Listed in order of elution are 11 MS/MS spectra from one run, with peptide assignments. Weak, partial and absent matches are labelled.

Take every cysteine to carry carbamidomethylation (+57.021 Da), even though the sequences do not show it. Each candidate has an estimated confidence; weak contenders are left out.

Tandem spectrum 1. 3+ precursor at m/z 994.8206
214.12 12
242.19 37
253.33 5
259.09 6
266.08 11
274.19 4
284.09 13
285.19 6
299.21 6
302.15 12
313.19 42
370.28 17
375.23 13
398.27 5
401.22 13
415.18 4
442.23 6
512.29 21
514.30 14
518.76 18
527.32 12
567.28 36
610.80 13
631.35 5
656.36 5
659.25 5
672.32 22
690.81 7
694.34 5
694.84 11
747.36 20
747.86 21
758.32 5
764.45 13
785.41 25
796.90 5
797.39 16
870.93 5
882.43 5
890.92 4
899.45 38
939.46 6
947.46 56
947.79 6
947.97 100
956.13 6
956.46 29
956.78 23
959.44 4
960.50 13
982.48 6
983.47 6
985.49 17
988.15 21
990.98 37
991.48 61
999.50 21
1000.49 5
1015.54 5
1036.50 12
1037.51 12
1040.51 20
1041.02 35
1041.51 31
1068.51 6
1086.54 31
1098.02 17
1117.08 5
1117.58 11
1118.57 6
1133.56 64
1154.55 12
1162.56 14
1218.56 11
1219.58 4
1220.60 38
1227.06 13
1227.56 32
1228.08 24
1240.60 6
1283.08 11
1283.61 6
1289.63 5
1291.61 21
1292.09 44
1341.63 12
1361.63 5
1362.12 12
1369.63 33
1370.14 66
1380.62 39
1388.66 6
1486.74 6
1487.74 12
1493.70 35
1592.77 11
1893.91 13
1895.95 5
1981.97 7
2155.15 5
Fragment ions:
| m/z | ion |
|---|---|
| 947.97 | y16^2+i |
| 1370.14 | y24^2+i |
| 1133.56 | y9 |
| 991.48 | y17^2+i |
| 947.46 | y16^2 |
| 1380.62 | y11 |
| 899.45 | y7 |
| 1220.60 | y10 |
| 242.19 | b2 |
| 990.98 | y17^2 |
| 567.28 | y9^2 |
| 1041.02 | y18^2+i |
| 1493.70 | y12 |
| 1369.63 | y24^2 |
| 1227.56 | y21^2+i |
| 1086.54 | b10 |
| 785.41 | b7 |
| 672.32 | y5 |
| 999.50 | b9 |
| 747.86 | y12^2+i |
| 1291.61 | y22^2 |
| 988.15 | precursor-17^3 |
| 512.29 | y4 |
| 1040.51 | y18^2 |
| 747.36 | y12^2 |
| 518.76 | y8^2 |
| 370.28 | a4 |
| 1098.02 | b20^2 |
| 797.39 | y13^2+i |
| 1162.56 | y20^2 |
| 514.30 | int PGFVL |
| 375.23 | y3 |
| 1227.06 | y21^2 |
| 401.22 | int PGFV |
| 610.80 | y10^2 |
| 1893.91 | y16 |
| 527.32 | b5 |
| 1037.51 | y8+i |
| 1487.74 | b14+i |
| 1036.50 | y8 |
| 302.15 | int PGF |
| 1218.56 | y21-17^2 |
| 1283.08 | y22-17^2 |
| 694.84 | b13^2+i |
| 1592.77 | y13 |
| 690.81 | y11^2 |
| 1486.74 | b14 |
| 1240.60 | b12 |
| 299.21 | b3 |
| 285.19 | int KGV |
| 982.48 | b9-17 |
| 259.09 | int EE |
| 1068.51 | b10-18 |
| 882.43 | b8-18 |
| 656.36 | b6 |
| 398.27 | b4 |
| 694.34 | b13^2 |
| 796.90 | y13^2 |
| 274.19 | y2 |
| 415.18 | int GVEE |
Likeliest peptide: LKGVEEEDVSPGFVLCSPHNLCHTVR via the M+3 peak
How sure: 99%
Molecular formula: C128H203N37O41S2; Explained intensity: 74%; Measured neutral mass: 2981.440 Da (M+3 peak)

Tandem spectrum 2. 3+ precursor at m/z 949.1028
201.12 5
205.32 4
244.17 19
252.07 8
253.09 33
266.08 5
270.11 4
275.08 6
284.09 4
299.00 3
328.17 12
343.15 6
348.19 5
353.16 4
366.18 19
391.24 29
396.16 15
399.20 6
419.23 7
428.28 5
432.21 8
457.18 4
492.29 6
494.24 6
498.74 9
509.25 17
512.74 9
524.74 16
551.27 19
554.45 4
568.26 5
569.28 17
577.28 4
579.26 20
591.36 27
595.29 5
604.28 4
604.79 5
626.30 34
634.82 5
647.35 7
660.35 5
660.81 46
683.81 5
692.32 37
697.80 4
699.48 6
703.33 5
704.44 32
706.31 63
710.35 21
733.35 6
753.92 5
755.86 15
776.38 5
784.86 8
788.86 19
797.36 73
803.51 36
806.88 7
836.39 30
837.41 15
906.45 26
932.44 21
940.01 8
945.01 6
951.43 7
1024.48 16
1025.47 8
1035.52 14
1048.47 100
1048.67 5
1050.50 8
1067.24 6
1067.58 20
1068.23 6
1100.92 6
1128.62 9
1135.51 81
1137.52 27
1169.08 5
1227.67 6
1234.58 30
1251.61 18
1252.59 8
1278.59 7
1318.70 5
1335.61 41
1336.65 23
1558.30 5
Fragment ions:
| m/z | ion |
|---|---|
| 1048.47 | y11 |
| 1135.51 | y12 |
| 797.36 | b14-18^2 |
| 706.31 | b12^2 |
| 1335.61 | y14 |
| 626.30 | b11^2 |
| 1234.58 | y13 |
| 836.39 | y9 |
| 1137.52 | b10 |
| 579.26 | y6 |
| 788.86 | y16-18^2 |
| 1251.61 | b11 |
| 569.28 | b10^2 |
| 509.25 | b4 |
| 1024.48 | b9 |
| 524.74 | y11^2 |
| 755.86 | b13^2 |
| 396.16 | b3 |
| 512.74 | b9^2 |
| 1025.47 | b19-17^2 |
| 419.23 | y5 |
| 951.43 | y10 |
| 275.08 | int NC |
| 703.33 | b6 |
| 348.19 | y4 |
| 201.12 | int VT |
| 568.26 | y12^2 |
| 697.80 | b12-17^2 |
| 353.16 | int GHTG |
| 270.11 | int PDG |
Likeliest peptide: (+43.01)-TNHIGHTGYLNCVTVSPDGSLCASGGK
How sure: 80%
Measured neutral mass: 2844.287 Da

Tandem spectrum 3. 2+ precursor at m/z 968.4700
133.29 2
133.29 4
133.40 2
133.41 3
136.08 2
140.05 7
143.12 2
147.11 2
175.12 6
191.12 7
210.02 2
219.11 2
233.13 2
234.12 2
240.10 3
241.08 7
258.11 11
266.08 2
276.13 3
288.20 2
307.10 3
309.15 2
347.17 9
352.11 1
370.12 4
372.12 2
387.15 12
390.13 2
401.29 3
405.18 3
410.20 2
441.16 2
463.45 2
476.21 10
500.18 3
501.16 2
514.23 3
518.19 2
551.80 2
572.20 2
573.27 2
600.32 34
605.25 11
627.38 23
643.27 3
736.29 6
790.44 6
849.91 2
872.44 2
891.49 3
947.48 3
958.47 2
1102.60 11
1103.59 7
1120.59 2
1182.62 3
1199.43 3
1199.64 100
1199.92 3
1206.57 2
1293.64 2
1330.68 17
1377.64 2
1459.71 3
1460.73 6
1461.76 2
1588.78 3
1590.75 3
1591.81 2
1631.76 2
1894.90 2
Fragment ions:
| m/z | ion |
|---|---|
| 1199.64 | y10 |
| 600.32 | y10^2 |
| 627.38 | y5 |
| 1330.68 | y11 |
| 387.15 | int QEE |
| 258.11 | int QE |
| 605.25 | b5 |
| 476.21 | b4 |
| 347.17 | b3 |
| 191.12 | a2 |
| 175.12 | y1 |
| 790.44 | y6 |
| 736.29 | b6 |
| 1460.73 | y12+i |
| 276.13 | int FQ |
| 1459.71 | y12 |
| 401.29 | y3 |
| 405.18 | int FQE |
| 891.49 | y7 |
| 240.10 | int QE-18 |
| 1182.62 | y10-17 |
| 551.80 | y9^2 |
| 849.91 | y14-18^2 |
| 309.15 | int PPN |
| 288.20 | y2 |
| 390.13 | int EEM |
| 410.20 | int PPNT |
| 372.12 | int EEM-18 |
| 518.19 | int QEEM |
| 573.27 | int PPNTY |
| 219.11 | b2 |
| 136.08 | imm(Y) |
Likeliest peptide: AFQEEMPPNTYPEILR via the M+1 peak
How sure: 99%
Molecular formula: C87H131N21O27S; Explained intensity: 73%; Measured neutral mass: 1934.925 Da (M+1 peak)

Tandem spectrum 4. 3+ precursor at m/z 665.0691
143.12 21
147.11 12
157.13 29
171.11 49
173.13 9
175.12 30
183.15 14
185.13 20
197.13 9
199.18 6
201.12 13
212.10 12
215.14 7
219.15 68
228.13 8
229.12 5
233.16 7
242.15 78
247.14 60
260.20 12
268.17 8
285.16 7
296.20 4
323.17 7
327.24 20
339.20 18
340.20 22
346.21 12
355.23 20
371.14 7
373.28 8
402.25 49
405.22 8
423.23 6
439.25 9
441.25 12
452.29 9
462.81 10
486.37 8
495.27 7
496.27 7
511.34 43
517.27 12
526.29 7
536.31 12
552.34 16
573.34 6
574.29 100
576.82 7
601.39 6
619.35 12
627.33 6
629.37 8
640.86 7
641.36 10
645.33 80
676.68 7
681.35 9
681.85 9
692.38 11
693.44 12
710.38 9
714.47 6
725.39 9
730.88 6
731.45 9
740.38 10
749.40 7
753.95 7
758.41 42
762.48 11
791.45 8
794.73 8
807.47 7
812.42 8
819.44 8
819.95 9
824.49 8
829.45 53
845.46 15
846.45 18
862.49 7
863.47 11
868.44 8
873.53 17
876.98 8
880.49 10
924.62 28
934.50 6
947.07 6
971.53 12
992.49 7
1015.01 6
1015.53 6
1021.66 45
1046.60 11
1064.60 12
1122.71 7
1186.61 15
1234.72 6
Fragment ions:
| m/z | ion |
|---|---|
| 219.15 | a2 |
| 247.14 | b2 |
| 1021.66 | y9 |
| 511.34 | y9^2 |
| 924.62 | y8 |
| 340.20 | int PNK |
| 873.53 | y16^2 |
| 552.34 | int PILDI |
| 147.11 | y1 |
| 346.21 | b3 |
| 971.53 | b9 |
| 260.20 | y2 |
| 441.25 | int PNKT |
| 462.81 | y8^2 |
| 439.25 | int PILD |
| 731.45 | y13^2 |
| 486.37 | y4 |
| 373.28 | y3 |
| 285.16 | int VAN |
| 1122.71 | y10 |
| 714.47 | y6 |
| 947.07 | y17^2 |
| 601.39 | y5 |
Likeliest peptide: VFVANPNKTPPILDILLK via the M+1 peak
How sure: 99%
Molecular formula: C95H158N22O24; Explained intensity: 27%; Measured neutral mass: 1992.185 Da (M+1 peak)

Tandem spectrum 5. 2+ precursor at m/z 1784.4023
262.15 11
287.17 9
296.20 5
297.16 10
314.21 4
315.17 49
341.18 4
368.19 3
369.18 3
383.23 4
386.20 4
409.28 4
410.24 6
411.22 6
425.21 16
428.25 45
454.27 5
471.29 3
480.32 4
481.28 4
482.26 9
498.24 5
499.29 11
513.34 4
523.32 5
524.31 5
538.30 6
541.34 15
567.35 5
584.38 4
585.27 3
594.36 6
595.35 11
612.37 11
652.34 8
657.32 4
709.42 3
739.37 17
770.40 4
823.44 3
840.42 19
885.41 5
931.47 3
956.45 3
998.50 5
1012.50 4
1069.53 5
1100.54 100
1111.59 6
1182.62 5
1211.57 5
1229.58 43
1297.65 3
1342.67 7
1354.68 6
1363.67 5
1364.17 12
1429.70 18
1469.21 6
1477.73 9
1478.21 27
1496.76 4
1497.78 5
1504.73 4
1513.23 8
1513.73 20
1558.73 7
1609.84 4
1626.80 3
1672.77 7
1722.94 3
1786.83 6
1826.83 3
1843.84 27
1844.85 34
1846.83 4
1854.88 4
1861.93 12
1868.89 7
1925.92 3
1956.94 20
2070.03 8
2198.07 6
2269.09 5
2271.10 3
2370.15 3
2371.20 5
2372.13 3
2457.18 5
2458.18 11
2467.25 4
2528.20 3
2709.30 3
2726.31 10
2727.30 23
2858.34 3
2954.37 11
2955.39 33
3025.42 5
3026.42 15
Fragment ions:
| m/z | ion |
|---|---|
| 1100.54 | y9 |
| 315.17 | b3 |
| 428.25 | b4 |
| 1229.58 | y10 |
| 1844.85 | y16+i |
| 2955.39 | y27+i |
| 1843.84 | y16 |
| 2727.30 | y25+i |
| 1513.73 | y28^2+i |
| 1956.94 | y17 |
| 840.42 | y7 |
| 1429.70 | y12 |
| 739.37 | y6 |
| 425.21 | y3 |
| 3026.42 | y28+i |
| 541.34 | b5 |
| 1364.17 | y25^2+i |
| 595.35 | b6-17 |
| 612.37 | b6 |
| 2458.18 | y22+i |
| 262.15 | y2 |
| 2954.37 | y27 |
| 2726.31 | y25 |
| 297.16 | b3-18 |
| 1477.73 | y27^2 |
| 287.17 | a3 |
| 652.34 | y5 |
| 2070.03 | y18 |
| 1513.23 | y28^2 |
| 1558.73 | y13 |
| 1672.77 | y14 |
| 1342.67 | y11 |
| 1469.21 | y27-17^2 |
| 1786.83 | y15 |
| 411.22 | b4-17 |
| 2198.07 | y19 |
| 594.36 | b6-18 |
| 410.24 | b4-18 |
| 1354.68 | y25-18^2 |
| 538.30 | y4 |
| 2457.18 | y22 |
| 3025.42 | y28 |
| 523.32 | b5-18 |
| 524.31 | b5-17 |
| 296.20 | int SLL-18 |
| 498.24 | int PMPTA |
| 2269.09 | y20 |
| 1363.67 | y25^2 |
| 1211.57 | y10-18 |
| 584.38 | a6 |
| 314.21 | int SLL |
| 513.34 | a5 |
| 1609.84 | b16 |
| 1504.73 | y28-17^2 |
| 1496.76 | b15 |
| 585.27 | int PMPTAS |
| 2709.30 | b26-17 |
| 2528.20 | y23 |
| 1722.94 | b17 |
| 1826.83 | y16-17 |
| 709.42 | b7 |
| 2370.15 | y21 |
| 823.44 | b8-17 |
Likeliest peptide: NSLLIAPMPTASTAQILGNNESIEPYTSNIYSR via the M+2 peak
How sure: 75%
Lower-ranked matches: NSLLIAPMPTASTAQ(+0.98)ILGNNESIEPYTSNIYSR via the M+1 peak, 25%
Measured neutral mass: 3566.790 Da (M+2 peak)

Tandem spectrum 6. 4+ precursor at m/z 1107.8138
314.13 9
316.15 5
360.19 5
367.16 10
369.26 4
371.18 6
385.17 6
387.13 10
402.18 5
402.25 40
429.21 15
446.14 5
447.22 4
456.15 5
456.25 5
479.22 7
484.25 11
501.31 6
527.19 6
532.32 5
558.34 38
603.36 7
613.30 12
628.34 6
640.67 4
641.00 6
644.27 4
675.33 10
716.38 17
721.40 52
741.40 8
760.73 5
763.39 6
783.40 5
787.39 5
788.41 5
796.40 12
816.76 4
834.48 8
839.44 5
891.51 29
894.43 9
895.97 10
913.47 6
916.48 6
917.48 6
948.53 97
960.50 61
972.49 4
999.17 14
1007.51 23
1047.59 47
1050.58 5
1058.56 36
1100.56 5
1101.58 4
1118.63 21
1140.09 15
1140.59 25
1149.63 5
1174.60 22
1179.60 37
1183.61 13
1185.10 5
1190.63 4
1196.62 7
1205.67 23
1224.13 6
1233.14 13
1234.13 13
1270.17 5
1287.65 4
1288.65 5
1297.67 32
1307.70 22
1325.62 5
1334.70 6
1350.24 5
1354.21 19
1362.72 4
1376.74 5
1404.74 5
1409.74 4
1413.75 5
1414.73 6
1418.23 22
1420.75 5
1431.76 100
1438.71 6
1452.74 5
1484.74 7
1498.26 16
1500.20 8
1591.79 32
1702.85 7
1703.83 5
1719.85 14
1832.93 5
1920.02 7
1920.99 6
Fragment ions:
| m/z | ion |
|---|---|
| 1431.76 | y14 |
| 948.53 | y9 |
| 960.50 | b16^2 |
| 721.40 | y6 |
| 1047.59 | y10 |
| 402.25 | y3 |
| 558.34 | y5 |
| 1179.60 | b10 |
| 1058.56 | b18^2 |
| 1591.79 | y15 |
| 1297.67 | b22^2 |
| 891.51 | y8 |
| 1140.59 | y31^3 |
| 1007.51 | b8 |
| 1205.67 | y12 |
| 1418.23 | b24^2 |
| 1174.60 | b20-18^2 |
| 1307.70 | b11 |
| 1118.63 | y11 |
| 1354.21 | b23^2 |
| 716.38 | y14^2 |
| 1498.26 | b25^2 |
| 1140.09 | b19^2 |
| 1719.85 | y16 |
| 999.17 | b25^3 |
| 1183.61 | b20^2 |
| 1233.14 | b21^2 |
| 796.40 | y15^2 |
| 613.30 | int PCLLE |
| 675.33 | int PVYSVE |
| 387.13 | int CPE |
| 895.97 | b15^2 |
| 894.43 | b7 |
| 314.13 | int PES |
| 834.48 | y7 |
| 603.36 | b5 |
| 479.22 | int YSVE |
| 1224.13 | b21-18^2 |
| 385.17 | int PESA |
| 1334.70 | y13 |
| 641.00 | b16^3+i |
| 501.31 | y4 |
| 1414.73 | y14-17 |
| 763.39 | b6 |
| 360.19 | int PVY |
| 532.32 | b4 |
| 316.15 | int SVE |
| 787.39 | y15-18^2 |
| 839.44 | b14^2 |
| 1832.93 | y17 |
| 1288.65 | b22-18^2 |
| 402.18 | int IQC |
| 1413.75 | y14-18 |
| 1404.74 | b12 |
| 447.22 | int PVYS |
| 369.26 | b3 |
| 640.67 | b16^3 |
| 1409.74 | b24-17^2 |
| 972.49 | y18-18^2 |
Likeliest peptide: RVLYACMLTAKPCLLEPVYSVEIQCPESAVGGIYGVLNR via the M+2 peak
How sure: 99%
Molecular formula: C196H317N51O57S4; Explained intensity: 81%; Measured neutral mass: 4427.226 Da (M+2 peak)

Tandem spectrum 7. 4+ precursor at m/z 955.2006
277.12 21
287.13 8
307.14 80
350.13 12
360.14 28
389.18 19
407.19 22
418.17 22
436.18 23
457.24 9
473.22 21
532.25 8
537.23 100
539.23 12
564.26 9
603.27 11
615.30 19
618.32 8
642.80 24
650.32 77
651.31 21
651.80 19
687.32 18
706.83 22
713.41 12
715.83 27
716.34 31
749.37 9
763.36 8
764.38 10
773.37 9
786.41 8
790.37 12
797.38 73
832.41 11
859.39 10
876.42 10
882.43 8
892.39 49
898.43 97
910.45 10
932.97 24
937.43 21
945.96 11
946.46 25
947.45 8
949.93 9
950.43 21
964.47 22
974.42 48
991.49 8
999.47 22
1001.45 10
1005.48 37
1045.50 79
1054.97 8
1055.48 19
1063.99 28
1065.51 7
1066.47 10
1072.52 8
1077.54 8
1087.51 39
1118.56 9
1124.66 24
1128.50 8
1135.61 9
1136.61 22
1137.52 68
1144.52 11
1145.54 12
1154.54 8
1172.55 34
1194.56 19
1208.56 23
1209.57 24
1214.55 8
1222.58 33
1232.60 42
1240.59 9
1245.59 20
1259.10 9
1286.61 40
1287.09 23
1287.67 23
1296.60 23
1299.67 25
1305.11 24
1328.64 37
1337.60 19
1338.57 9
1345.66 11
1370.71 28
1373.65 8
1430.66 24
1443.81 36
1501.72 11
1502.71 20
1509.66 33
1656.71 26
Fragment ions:
| m/z | ion |
|---|---|
| 537.23 | y4 |
| 898.43 | y7 |
| 307.14 | y2 |
| 1045.50 | y8 |
| 650.32 | y5 |
| 797.38 | y6 |
| 1137.52 | y18^2 |
| 974.42 | b8 |
| 1286.61 | y22^2 |
| 1087.51 | b9 |
| 1328.64 | y23-17^2 |
| 1509.66 | y12 |
| 1222.58 | y20^2 |
| 716.34 | b14^2+i |
| 1063.99 | y17^2 |
| 360.14 | b3 |
| 715.83 | b14^2 |
| 1656.71 | y13 |
| 642.80 | b12-18^2 |
| 1430.66 | b14 |
| 1305.11 | b24^2 |
| 1209.57 | y9+i |
| 436.18 | y3 |
| 1208.56 | y9 |
| 1296.60 | b24-17^2 |
| 418.17 | y3-18 |
| 999.47 | y16^2 |
| 706.83 | b14-18^2 |
| 473.22 | b4 |
| 277.12 | int FE |
| 950.43 | precursor-18^4 |
| 1245.59 | b11 |
| 651.80 | b12^2 |
| 1055.48 | y17-17^2 |
| 1337.60 | y10 |
| 687.32 | b13^2 |
| 1144.52 | b10 |
| 1501.72 | b27-18^2 |
| 859.39 | b7 |
| 910.45 | b17^2 |
| 1240.59 | b23^2 |
| 564.26 | b10-17^2 |
| 949.93 | y15^2 |
| 287.13 | int GTGA |
| 1054.97 | y17-18^2 |
| 763.36 | b15-18^2 |
| 1128.50 | y18-18^2 |
| 1373.65 | b13 |
| 1072.52 | b20-17^2 |
Likeliest peptide: TEELKEEDIGTGAGLFEVNKFGDEYFTFITECK via the M+1 peak
How sure: 99%
Molecular formula: C171H254N38O59S; Explained intensity: 63%; Measured neutral mass: 3816.773 Da (M+1 peak)

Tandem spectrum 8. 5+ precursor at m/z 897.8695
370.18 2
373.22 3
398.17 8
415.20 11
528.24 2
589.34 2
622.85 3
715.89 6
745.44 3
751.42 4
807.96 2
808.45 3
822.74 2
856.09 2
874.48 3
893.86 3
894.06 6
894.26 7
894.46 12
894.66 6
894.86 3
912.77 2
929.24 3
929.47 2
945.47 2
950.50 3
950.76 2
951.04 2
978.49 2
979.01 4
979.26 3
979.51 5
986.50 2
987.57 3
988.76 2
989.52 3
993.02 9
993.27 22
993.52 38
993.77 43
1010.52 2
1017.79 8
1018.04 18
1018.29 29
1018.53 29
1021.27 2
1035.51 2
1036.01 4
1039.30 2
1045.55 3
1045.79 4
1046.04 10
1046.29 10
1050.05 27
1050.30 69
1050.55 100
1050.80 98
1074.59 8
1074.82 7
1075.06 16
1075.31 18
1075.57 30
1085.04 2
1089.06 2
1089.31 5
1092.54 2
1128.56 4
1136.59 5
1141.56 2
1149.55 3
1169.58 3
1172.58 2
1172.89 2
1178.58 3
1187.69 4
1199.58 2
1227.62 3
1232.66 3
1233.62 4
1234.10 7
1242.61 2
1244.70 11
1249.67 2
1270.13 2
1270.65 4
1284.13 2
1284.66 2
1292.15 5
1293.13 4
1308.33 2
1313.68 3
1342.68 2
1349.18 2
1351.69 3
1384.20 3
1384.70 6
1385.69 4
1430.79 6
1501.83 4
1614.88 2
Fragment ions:
| m/z | ion |
|---|---|
| 894.46 | precursor-17^5+3i |
| 415.20 | b3 |
| 1244.70 | y11 |
| 1074.59 | y9 |
| 894.26 | precursor-17^5+2i |
| 1430.79 | y12 |
| 894.06 | precursor-17^5+i |
| 715.89 | y12^2 |
| 1136.59 | y30^3 |
| 1292.15 | b23^2 |
| 1501.83 | y13 |
| 751.42 | y13^2 |
| 1128.56 | b20^2 |
| 1187.69 | y10 |
| 987.57 | y8 |
| 874.48 | y7 |
| 373.22 | y6^2 |
| 893.86 | precursor-17^5 |
| 622.85 | y11^2 |
| 745.44 | y6 |
| 589.34 | y5 |
| 1614.88 | y14 |
| 929.47 | b16^2 |
| 807.96 | y14^2 |
Likeliest peptide: WVEVGNSGVFRPEMLRPMGLPDDVSVIAWGLSLERPTMIK via the M+3 peak
How sure: 85%
Molecular formula: C202H321N53O56S3; Explained intensity: 13%; Measured neutral mass: 4484.311 Da (M+3 peak)

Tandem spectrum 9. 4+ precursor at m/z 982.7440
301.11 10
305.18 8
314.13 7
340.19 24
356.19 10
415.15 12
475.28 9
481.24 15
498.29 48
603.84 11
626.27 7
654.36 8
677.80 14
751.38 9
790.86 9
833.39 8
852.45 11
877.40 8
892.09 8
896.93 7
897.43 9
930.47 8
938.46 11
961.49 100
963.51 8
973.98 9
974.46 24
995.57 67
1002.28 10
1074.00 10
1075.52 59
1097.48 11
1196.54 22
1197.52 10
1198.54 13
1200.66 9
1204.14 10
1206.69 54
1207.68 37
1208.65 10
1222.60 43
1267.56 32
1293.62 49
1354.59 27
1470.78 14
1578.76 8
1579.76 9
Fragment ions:
| m/z | ion |
|---|---|
| 961.49 | y9 |
| 1075.52 | y10 |
| 1293.62 | y12 |
| 1222.60 | y11 |
| 1267.56 | b12 |
| 1354.59 | b13 |
| 974.46 | b19-17^2 |
| 340.19 | int PEI |
| 1196.54 | b11 |
| 481.24 | y9^2 |
| 677.80 | b13^2 |
| 415.15 | b4 |
| 1097.48 | b10 |
| 938.46 | b18-18^2 |
| 356.19 | int IAGN |
| 301.11 | b3 |
| 897.43 | b17^2+i |
| 790.86 | b15^2 |
| 973.98 | b19-18^2 |
| 305.18 | y3 |
| 896.93 | b17^2 |
| 314.13 | int SPE |
Likeliest peptide: NDANPETHAFVASPEIVTALSIAGNLAFNPETDTLTGK via the M+2 peak
How sure: 80%
Lower-ranked matches: NDANPETHAFVASPEIVTALSIAGN(+0.98)LAFNPETDTLTGK via the M+1 peak, 10%
Measured neutral mass: 3926.947 Da (M+2 peak)

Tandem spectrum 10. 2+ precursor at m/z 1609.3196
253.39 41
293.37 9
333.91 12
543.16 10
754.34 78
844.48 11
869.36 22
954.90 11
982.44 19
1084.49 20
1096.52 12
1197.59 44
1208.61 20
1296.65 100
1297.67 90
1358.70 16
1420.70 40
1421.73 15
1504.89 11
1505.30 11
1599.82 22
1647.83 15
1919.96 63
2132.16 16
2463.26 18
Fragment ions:
| m/z | ion |
|---|---|
| 1296.65 | b13 |
| 754.34 | y7 |
| 1919.96 | y18 |
| 1197.59 | b12 |
| 869.36 | y8 |
| 1599.82 | precursor-17^2 |
| 1084.49 | b11 |
| 1208.61 | y11 |
| 982.44 | y9 |
Likeliest peptide: AGSAVDAFIDHLVPLLESGDIIIDGGNSEYK via the M+2 peak
How sure: 60%
Measured neutral mass: 3216.625 Da (M+2 peak)

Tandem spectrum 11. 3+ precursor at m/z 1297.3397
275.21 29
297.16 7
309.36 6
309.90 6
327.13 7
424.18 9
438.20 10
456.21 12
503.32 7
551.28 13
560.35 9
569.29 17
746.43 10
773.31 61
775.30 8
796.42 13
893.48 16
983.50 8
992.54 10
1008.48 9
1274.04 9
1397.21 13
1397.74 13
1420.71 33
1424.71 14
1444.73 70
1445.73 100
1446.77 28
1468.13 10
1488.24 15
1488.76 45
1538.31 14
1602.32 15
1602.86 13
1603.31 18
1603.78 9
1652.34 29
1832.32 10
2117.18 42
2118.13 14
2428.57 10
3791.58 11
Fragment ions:
| m/z | ion |
|---|---|
| 1488.76 | y28^2 |
| 2117.18 | y19 |
| 275.21 | y2 |
| 569.29 | b6-18 |
| 893.48 | y7 |
| 1602.32 | y31^2 |
| 1538.31 | y29^2 |
| 796.42 | b9-18 |
| 456.21 | b5-18 |
| 746.43 | y6 |
| 560.35 | y5 |
| 327.13 | int PGGD |
| 503.32 | y4 |
Likeliest peptide: EGSVTIVGAVSPPGGDFSDPVTSATLN(+0.98)IVQVFWGLDKK via the M+1 peak
How sure: 45%
Lower-ranked matches: EGSVTIVGAVSPPGGDFSDPVTSATLNIVQ(+0.98)VFWGLDKK via the M+1 peak, 10%; EGSVTIVGAVSPPGGDFSDPVTSATLNIVQVFWGLDKK via the M+2 peak, 5%
Measured neutral mass: 3888.997 Da (M+1 peak)

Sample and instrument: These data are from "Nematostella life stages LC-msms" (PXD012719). Source organism: Nematostella vectensis. The peptides come from proteins digested with trypsin. Precursors were fragmented using HCD; instrument: Q Exactive.